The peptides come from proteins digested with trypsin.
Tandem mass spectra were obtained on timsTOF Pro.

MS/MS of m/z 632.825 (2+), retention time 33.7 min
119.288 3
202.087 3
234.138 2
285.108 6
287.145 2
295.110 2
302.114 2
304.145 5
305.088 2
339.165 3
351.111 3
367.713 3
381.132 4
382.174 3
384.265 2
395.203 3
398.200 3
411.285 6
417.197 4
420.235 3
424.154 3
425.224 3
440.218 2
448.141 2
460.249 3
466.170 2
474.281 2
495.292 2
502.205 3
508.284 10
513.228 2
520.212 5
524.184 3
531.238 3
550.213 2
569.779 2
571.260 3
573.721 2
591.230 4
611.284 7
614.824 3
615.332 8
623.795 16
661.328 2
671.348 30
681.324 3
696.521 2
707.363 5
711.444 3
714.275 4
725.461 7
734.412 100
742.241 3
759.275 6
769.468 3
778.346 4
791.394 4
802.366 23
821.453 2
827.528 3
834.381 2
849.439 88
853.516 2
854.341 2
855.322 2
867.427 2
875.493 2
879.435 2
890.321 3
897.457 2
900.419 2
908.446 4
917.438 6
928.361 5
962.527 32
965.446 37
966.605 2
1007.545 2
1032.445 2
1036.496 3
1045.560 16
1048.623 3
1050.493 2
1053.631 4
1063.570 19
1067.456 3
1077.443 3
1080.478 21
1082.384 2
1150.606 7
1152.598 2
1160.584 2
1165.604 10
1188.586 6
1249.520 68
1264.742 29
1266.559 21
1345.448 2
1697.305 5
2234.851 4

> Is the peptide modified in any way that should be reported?
Nope.

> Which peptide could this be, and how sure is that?
NSTLDPTTLFR (very high)

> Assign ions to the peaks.
367.71 -> y6(2+) | 398.20 -> b4-18 | 417.20 -> int. STLD | 425.22 -> y7(2+) | 513.23 -> b5-18 | 531.24 -> b5 | 734.41 -> y6 | 849.44 -> y7 | 962.53 -> y8 | 1045.56 -> y9-18 | 1063.57 -> y9 | 1150.61 -> y10

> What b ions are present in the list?
b5.

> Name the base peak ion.
The peak at m/z 734.412 is assigned to y6, which represents the last 6 residues (PTTLFR), charge 1+.